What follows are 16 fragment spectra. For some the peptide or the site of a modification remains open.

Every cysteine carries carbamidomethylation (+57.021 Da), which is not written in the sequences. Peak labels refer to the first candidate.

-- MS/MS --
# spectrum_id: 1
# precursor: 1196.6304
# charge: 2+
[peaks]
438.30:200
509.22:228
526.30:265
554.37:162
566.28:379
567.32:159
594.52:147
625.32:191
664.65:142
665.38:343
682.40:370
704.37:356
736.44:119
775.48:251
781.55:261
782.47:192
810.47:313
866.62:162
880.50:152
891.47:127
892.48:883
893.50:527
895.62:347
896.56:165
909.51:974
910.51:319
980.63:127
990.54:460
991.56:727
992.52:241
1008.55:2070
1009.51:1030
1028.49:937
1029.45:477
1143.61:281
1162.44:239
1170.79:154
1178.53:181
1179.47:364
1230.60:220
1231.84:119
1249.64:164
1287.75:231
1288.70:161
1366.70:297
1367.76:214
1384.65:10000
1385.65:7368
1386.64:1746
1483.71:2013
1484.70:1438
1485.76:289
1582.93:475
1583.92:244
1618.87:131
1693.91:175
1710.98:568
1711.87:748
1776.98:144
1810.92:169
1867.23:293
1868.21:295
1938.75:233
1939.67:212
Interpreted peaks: 704.37 y6 | 775.48 y7 +A | 1028.49 y10 +GPV | 1143.61 y11 +D | 1230.60 y12 +S | 1287.75 y13 +G | 1384.65 y14 +P | 1483.71 y15 +V | 1582.93 y16 +V | 1710.98 y17 +Q | 526.30 b6 | 682.40 b8 +GV | 810.47 b9 +Q | 909.51 b10 +V | 1008.55 b11 +V | 1366.70 y14-H2O | 509.22 b6-NH3 | 566.28 b7-NH3 | 665.38 b8-NH3 | 891.47 b10-H2O | 892.48 b10-NH3 | 990.54 b11-H2O | 991.56 b11-NH3 | 567.32 b7-NH3 M+1 | 893.50 b10-NH3 M+1 | 910.51 b10 M+1 | 992.52 b11-NH3 M+1 | 1009.51 b11 M+1 | 1029.45 y10 M+1 | 1288.70 y13 M+1 | 1367.76 y14-H2O M+1 | 1385.65 y14 M+1 | 1484.70 y15 M+1 | 1583.92 y16 M+1 | 1711.87 y17 M+1
ID: QAAIAAGVQVVPGSDGPVASIEEAR (confidence 0.90)

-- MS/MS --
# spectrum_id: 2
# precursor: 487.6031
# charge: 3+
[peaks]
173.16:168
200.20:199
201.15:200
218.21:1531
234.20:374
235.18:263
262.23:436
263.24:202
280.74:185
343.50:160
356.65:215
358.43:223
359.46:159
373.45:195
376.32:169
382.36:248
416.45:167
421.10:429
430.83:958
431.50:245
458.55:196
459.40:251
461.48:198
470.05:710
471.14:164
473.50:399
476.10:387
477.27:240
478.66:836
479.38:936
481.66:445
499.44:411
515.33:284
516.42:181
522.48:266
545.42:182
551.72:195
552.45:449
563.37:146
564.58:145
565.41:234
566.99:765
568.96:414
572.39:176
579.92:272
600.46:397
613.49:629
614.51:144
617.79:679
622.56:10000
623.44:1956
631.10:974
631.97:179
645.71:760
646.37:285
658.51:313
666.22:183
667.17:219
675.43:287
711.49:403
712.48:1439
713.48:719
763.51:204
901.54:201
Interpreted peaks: 218.21 y2 +AK | 675.43 y6 | 566.99 y10 2+ | 631.10 y11 2+ +K | 901.54 b8 | 622.56 b11 2+ +VKD
ID: SLKSELQDVKDAK (confidence 0.99)

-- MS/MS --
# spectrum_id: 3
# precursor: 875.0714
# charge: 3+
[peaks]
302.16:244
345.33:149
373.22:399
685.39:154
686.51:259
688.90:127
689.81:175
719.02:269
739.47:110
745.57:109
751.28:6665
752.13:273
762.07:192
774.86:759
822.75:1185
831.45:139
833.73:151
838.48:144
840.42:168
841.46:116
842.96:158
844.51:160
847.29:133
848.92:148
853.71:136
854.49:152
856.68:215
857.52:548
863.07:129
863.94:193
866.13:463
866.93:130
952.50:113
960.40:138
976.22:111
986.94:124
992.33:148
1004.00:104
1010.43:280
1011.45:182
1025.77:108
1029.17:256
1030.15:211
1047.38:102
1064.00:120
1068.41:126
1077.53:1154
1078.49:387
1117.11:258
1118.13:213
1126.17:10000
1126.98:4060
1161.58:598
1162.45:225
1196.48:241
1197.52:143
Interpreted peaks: 1010.43 y9 | 1029.17 y18 2+ | 686.51 y18 3+ | 1077.53 y19 2+ +P | 1126.17 y20 2+ +P | 751.28 y20 3+ | 1161.58 y21 2+ +A | 774.86 y21 3+ | 302.16 b3 +MGL | 1117.11 y20-H2O 2+ | 1011.45 y9 M+1
ID: MGLAPPPPVDQEDHEGDVSYVNEK (confidence 0.90)

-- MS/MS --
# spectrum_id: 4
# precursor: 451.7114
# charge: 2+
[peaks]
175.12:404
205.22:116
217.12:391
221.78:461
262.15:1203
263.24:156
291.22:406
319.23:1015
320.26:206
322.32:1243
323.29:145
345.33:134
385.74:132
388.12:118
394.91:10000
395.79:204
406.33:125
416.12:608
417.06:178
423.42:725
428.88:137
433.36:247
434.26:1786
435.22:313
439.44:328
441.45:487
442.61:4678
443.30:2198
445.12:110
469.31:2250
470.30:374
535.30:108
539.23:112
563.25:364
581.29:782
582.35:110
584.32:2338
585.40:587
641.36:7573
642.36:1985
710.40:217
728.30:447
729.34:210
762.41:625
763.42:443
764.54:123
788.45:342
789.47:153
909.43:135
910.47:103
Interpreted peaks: 175.12 y1 +R | 322.32 y2 +F | 469.31 y3 +F | 584.32 y4 +D | 641.36 y5 +G | 788.45 y6 +F | 394.91 y6 2+ | 423.42 y7 2+ +G | 262.15 b3 +GGF | 319.23 b4 +G | 434.26 b5 +D | 581.29 b6 +F | 728.30 b7 +F | 416.12 b5-H2O | 563.25 b6-H2O | 710.40 b7-H2O | 291.22 a4 | 442.61 precursor-H2O 2+ | 417.06 b5-H2O M+1 | 435.22 b5 M+1 | 470.30 y3 M+1 | 582.35 b6 M+1 | 585.40 y4 M+1 | 642.36 y5 M+1 | 729.34 b7 M+1 | 789.47 y6 M+1
ID: GGFGDFFR (confidence 0.99)

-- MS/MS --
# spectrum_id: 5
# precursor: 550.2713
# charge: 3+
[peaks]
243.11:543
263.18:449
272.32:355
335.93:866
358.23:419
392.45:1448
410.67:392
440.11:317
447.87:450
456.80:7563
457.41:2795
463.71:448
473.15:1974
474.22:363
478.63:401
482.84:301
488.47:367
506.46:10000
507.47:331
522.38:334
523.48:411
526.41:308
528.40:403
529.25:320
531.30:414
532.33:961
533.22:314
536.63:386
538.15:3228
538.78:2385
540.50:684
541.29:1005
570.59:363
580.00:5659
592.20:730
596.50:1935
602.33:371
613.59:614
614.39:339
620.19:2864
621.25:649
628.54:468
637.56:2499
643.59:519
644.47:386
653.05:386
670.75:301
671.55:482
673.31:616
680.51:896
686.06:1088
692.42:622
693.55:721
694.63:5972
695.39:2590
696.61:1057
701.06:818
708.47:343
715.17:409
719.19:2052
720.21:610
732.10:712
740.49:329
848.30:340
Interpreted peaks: 272.32 y2 +PR | 541.29 y4 +LR | 335.93 y5 2+ +E | 392.45 y6 2+ +L | 456.80 y7 2+ +E | 506.46 y8 2+ +V | 580.00 y9 2+ +F | 637.56 y10 2+ +D | 694.63 y11 2+ +D | 686.06 y11-H2O 2+ | 243.11 b2-H2O | 473.15 b4-H2O | 620.19 b5-H2O | 719.19 b6-H2O | 680.51 b11-H2O 2+ | 474.22 b4-H2O M+1 | 621.25 b5-H2O M+1 | 720.21 b6-H2O M+1
ID: EMDDFVELELRPR (confidence 0.99)

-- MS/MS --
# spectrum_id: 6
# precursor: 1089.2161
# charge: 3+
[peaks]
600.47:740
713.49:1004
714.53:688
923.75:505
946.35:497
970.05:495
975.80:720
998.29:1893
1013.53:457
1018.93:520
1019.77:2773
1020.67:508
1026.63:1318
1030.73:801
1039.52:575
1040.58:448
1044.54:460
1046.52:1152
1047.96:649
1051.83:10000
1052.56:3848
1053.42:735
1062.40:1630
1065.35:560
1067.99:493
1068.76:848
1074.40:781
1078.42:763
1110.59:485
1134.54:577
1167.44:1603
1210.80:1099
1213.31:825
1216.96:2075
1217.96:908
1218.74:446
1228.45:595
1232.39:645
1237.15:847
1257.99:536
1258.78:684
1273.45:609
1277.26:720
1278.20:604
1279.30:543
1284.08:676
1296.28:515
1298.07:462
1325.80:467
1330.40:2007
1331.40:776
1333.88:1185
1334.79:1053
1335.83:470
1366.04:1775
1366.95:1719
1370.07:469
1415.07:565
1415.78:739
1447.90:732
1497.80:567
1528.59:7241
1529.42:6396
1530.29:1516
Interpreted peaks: 600.47 y5 | 713.49 y6 +I | 923.75 y16 2+ | 1167.44 y20 2+ | 1216.96 y21 2+ +V | 1330.40 y23 2+ +NL | 1366.04 y24 2+ +A | 1528.59 y27 2+ +PEV | 1051.83 y28 3+ +P | 1134.54 b20 2+ | 1277.26 b23 2+ +IGD | 1333.88 b24 2+ +I | 1210.80 b22-H2O 2+
ID: LPPEVANLVNLMEM[Oxidation]DISRNDIGDIPENIK (confidence 0.65) / LPPEVANLVNLM[Oxidation]EMDISRNDIGDIPENIK (confidence 0.35)
The peaks do not settle the modification site.

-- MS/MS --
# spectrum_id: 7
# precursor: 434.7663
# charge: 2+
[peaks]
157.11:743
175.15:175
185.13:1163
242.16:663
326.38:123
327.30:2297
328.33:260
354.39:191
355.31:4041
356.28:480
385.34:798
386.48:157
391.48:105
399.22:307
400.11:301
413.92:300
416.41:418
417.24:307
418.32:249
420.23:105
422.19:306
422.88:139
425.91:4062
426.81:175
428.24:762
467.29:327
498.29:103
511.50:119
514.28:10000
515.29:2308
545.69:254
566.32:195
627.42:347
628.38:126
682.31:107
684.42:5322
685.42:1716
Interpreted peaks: 175.15 y1 +R | 417.24 y3 +IE | 514.28 y4 +P | 627.42 y5 +L | 684.42 y6 +G | 185.13 b2 +AL | 242.16 b3 +G | 355.31 b4 +L | 327.30 a4 | 425.91 precursor-H2O 2+ | 356.28 b4 M+1 | 515.29 y4 M+1 | 628.38 y5 M+1 | 685.42 y6 M+1
ID: ALGLPIER (confidence 0.90)

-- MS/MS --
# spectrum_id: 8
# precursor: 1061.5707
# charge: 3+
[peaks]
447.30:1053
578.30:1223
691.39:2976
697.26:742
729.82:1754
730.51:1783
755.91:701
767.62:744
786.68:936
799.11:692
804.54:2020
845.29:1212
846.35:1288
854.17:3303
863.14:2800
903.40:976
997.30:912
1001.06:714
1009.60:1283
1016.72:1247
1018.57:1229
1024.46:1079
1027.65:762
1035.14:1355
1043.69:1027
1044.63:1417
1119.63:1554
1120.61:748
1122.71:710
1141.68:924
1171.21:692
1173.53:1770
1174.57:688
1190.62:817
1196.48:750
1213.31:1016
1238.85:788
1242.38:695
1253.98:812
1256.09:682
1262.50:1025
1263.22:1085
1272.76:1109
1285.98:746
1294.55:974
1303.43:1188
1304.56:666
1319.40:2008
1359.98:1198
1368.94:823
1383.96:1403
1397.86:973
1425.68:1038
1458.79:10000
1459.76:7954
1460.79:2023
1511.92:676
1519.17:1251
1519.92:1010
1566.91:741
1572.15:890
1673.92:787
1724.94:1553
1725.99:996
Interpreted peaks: 447.30 y5 | 578.30 y6 +M | 691.39 y7 +L | 804.54 y8 +I | 903.40 y9 +V | 1018.57 y10 +D | 1119.63 y11 +T | 1458.79 y14 +PEI | 729.82 y14 2+ | 786.68 y15 2+ +L | 1044.63 y20 2+ | 755.91 b14 2+ | 1724.94 b16 +TL | 863.14 b16 2+ | 1190.62 b22 2+ | 1303.43 b24 2+ +IL | 1368.94 b25 2+ +M | 1425.68 b27 2+ +GG | 854.17 b16-H2O 2+ | 1359.98 b25-H2O 2+ | 1120.61 y11 M+1 | 1459.76 y14 M+1 | 1725.99 b16 M+1
ID: VTKPIEDALQTSQVTLPEITDVILMGGGTR (confidence 0.90)

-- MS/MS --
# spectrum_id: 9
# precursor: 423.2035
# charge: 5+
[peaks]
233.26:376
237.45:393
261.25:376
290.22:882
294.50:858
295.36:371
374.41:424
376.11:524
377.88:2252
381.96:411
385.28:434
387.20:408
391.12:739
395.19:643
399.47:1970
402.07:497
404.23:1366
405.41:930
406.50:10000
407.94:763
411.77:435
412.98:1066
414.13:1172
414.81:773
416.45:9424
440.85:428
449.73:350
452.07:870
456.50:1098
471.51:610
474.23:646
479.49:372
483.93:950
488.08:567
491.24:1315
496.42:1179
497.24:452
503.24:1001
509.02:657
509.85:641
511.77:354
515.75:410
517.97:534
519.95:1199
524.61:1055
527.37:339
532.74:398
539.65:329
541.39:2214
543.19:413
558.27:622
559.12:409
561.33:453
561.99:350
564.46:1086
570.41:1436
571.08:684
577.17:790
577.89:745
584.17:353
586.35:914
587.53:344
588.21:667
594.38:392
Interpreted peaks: 290.22 y2 +DR | 404.23 y3 +N | 491.24 y4 +S | 588.21 b5
ID: YGDHDPEKHKPGFLSNDR (confidence 0.95)

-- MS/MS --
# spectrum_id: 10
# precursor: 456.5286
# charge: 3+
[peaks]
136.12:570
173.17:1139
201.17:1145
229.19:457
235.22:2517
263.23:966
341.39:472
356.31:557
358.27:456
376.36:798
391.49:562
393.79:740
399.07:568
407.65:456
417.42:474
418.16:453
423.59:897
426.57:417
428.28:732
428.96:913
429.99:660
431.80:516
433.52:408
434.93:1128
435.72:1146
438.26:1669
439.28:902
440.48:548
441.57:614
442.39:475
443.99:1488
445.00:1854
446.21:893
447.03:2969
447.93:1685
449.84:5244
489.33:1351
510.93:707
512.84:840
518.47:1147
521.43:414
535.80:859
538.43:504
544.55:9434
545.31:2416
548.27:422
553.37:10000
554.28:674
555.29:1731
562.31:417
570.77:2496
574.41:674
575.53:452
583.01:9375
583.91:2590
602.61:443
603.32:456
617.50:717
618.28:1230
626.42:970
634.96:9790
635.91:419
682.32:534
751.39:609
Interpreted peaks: 489.33 y8 2+ | 553.37 y9 2+ +Q | 634.96 y10 2+ +Y | 263.23 b2 +VY | 583.01 b9 2+ | 438.26 y4-NH3 | 235.22 a2 | 423.59 y7 2+ or y10 3+ | 136.12 immonium Y
ID: VYQMM[Oxidation]DENHGK (confidence 0.60) / VYQM[Oxidation]MDENHGK (confidence 0.40)
The peaks do not settle the modification site.

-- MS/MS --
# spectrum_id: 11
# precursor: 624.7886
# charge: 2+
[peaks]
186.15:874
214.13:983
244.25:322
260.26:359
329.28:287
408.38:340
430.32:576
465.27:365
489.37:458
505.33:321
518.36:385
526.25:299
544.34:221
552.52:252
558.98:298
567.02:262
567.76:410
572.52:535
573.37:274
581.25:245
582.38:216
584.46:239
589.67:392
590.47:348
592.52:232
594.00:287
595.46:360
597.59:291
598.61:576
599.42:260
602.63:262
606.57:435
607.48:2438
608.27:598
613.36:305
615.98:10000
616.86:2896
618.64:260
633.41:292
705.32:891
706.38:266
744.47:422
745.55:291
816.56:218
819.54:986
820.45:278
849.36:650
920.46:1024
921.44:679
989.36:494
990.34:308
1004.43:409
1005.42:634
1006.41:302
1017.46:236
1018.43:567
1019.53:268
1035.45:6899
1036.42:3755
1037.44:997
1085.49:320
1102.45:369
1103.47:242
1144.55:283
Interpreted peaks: 260.26 y2 +IK | 489.37 y4 +ND | 705.32 y6 +SE | 819.54 y7 +N | 920.46 y8 +T | 1035.45 y9 +D | 567.76 y10 2+ +V | 214.13 b2 +NV | 329.28 b3 +D | 430.32 b4 +T | 544.34 b5 +N | 989.36 b9 | 1102.45 b10 +I | 1017.46 y9-H2O | 1018.43 y9-NH3 | 526.25 b5-H2O | 613.36 b6-H2O | 1085.49 b10-NH3 | 186.15 a2 | 615.98 precursor-H2O 2+ | 706.38 y6 M+1 | 820.45 y7 M+1 | 921.44 y8 M+1 | 990.34 b9 M+1 | 1019.53 y9-NH3 M+1 | 1036.42 y9 M+1 | 1103.47 b10 M+1
ID: NVDTNSENDIK (confidence 0.99)

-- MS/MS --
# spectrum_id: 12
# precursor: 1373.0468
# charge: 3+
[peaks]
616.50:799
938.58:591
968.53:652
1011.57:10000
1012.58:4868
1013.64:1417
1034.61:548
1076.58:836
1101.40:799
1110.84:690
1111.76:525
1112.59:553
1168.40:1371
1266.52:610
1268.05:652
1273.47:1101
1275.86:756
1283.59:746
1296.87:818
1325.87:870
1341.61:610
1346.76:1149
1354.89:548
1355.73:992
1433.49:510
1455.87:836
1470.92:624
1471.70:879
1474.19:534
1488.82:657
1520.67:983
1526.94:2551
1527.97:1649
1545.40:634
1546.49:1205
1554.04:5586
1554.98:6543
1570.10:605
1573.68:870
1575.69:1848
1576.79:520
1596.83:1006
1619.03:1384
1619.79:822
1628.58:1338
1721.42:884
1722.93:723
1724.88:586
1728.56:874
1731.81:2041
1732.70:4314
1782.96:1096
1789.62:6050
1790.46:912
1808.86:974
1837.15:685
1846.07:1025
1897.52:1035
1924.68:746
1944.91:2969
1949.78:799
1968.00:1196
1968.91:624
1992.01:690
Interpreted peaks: 616.50 y6 | 1011.57 y11 | 1110.84 y12 +V | 1168.40 y23 2+ | 1275.86 y25 2+ +SQ | 1575.69 y30 2+ | 1619.03 y31 2+ +S | 1731.81 y33 2+ +PQ | 968.53 b9 | 1325.87 b12 +PFL | 1782.96 b16 | 1554.04 b28 2+ | 1526.94 y16 or y29 2+
ID: INSLLDPQSPFLELSQLAGYQLYGEDDVPAGGIITGIGR (confidence 0.90)

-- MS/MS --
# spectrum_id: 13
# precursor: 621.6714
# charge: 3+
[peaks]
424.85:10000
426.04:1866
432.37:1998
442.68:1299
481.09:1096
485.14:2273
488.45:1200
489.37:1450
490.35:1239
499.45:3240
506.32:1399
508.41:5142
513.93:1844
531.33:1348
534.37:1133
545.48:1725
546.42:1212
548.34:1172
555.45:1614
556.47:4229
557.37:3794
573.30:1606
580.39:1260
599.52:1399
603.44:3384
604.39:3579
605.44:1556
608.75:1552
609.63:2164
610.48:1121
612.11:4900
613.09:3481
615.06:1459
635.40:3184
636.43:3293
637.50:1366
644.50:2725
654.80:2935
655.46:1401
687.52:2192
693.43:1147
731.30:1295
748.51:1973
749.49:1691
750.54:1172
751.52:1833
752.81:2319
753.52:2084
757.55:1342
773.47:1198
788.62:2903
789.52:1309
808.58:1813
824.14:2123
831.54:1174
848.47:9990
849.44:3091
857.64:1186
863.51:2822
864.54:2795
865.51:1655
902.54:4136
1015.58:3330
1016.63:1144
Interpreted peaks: 636.43 y5 | 751.52 y6 +D | 848.47 y7 +P | 424.85 y7 2+ | 654.80 y11 2+ | 555.45 b5 | 902.54 b8 +PSY | 1015.58 b9 +I | 508.41 b9 2+ | 499.45 b9-H2O 2+ | 637.50 y5 M+1 | 849.44 y7 M+1 | 1016.63 b9 M+1
ID: LQSLLPSYIPDYALNR (confidence 0.90)

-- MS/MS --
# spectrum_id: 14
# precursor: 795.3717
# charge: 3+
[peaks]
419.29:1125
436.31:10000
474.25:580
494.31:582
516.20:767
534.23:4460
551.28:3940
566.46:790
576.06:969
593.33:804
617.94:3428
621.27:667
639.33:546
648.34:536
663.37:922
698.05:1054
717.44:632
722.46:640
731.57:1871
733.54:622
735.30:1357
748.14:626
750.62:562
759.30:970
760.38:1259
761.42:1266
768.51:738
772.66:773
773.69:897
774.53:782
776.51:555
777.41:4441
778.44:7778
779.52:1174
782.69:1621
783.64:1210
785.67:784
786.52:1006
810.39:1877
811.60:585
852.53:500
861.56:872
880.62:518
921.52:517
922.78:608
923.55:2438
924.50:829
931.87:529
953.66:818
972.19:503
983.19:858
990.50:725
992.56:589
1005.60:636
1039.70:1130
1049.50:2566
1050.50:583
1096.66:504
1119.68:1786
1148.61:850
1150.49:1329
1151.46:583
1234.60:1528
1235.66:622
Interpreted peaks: 663.37 y5 | 810.39 y6 +F | 923.55 y7 +L | 1234.60 y10 +PDV | 617.94 y10 2+ | 698.05 y11 2+ +C | 733.54 y12 2+ +A | 990.50 b9 | 1150.49 b10 +C | 576.06 b10 2+ | 731.57 b13 2+ +PDV | 861.56 b15 2+ +LF | 983.19 b17 2+ +NE | 1039.70 b18 2+ +L | 1119.68 b19 2+ +C | 1005.60 y8-NH3 | 924.50 y7 M+1 | 1151.46 b10 M+1 | 1235.66 y10 M+1
ID: SAHVFFTEACPDVLFNELCK (confidence 0.99)

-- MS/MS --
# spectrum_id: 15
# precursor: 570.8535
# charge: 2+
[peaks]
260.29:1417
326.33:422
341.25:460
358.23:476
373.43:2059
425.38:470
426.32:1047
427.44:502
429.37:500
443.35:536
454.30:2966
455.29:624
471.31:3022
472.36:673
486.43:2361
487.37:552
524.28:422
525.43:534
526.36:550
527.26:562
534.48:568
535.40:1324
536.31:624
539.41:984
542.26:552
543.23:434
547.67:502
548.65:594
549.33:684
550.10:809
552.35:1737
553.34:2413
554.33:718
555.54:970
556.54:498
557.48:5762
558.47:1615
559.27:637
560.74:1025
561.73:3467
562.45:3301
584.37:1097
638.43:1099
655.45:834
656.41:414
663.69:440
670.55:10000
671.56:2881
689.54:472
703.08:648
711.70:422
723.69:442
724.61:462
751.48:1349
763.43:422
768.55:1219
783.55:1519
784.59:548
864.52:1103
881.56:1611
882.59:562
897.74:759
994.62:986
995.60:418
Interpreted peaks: 260.29 y2 +LK | 373.43 y3 +I | 486.43 y4 +L | 557.48 y5 +A | 670.55 y6 +L | 783.55 y7 +L | 897.74 y8 +N | 535.40 y10 2+ +GD | 358.23 b4 | 471.31 b5 +L | 584.37 b6 +L | 655.45 b7 +A | 768.55 b8 +L | 881.56 b9 +I | 994.62 b10 +L | 539.41 y5-H2O | 341.25 b4-NH3 | 454.30 b5-NH3 | 638.43 b7-NH3 | 751.48 b8-NH3 | 864.52 b9-NH3 | 561.73 precursor-H2O 2+ | 455.29 b5-NH3 M+1 | 472.36 b5 M+1 | 487.37 y4 M+1 | 558.47 y5 M+1 | 656.41 b7 M+1 | 671.56 y6 M+1 | 784.59 y7 M+1 | 882.59 b9 M+1
ID: AGDNLLALILK (confidence 0.99)

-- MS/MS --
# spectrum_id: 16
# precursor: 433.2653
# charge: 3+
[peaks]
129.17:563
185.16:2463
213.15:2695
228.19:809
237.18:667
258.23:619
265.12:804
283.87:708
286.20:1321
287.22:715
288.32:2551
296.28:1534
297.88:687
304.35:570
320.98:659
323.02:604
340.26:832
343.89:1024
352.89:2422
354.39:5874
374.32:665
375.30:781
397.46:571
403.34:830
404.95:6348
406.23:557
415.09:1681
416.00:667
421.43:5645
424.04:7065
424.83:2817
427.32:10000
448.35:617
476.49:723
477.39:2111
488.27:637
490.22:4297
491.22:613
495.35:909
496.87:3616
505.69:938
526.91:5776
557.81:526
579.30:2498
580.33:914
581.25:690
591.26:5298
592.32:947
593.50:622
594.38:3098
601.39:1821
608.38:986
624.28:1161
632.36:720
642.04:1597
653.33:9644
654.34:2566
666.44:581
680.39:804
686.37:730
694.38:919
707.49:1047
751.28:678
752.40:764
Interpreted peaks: 288.32 y2 +LR | 403.34 y3 +D | 490.22 y4 +S | 591.26 y5 +T | 296.28 y5 2+ | 352.89 y6 2+ +L | 228.19 b2 +VK | 495.35 b5 +VPA | 594.38 b6 +V | 297.88 b6 2+ | 707.49 b7 +L | 354.39 b7 2+ | 404.95 b8 2+ +T | 448.35 b9 2+ +S | 505.69 b10 2+ +D | 686.37 y6-H2O | 406.23 b4-H2O | 496.87 b10-H2O 2+ | 477.39 y9-H2O 2+ or b5-H2O | 427.32 precursor-H2O 3+ | 491.22 y4 M+1 | 592.32 y5 M+1
ID: VKVPAVLTSDLR (confidence 0.99)

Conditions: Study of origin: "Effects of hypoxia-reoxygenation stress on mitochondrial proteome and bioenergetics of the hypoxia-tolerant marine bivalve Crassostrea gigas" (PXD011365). Sampled organism(s): Magallana gigas. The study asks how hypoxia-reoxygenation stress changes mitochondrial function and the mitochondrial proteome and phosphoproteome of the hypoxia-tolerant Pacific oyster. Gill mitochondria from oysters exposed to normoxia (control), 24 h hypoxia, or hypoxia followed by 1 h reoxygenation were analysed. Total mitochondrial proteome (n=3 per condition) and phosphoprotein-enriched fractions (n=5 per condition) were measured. The digestion used trypsin. Fragment tolerance: 0.5 m/z.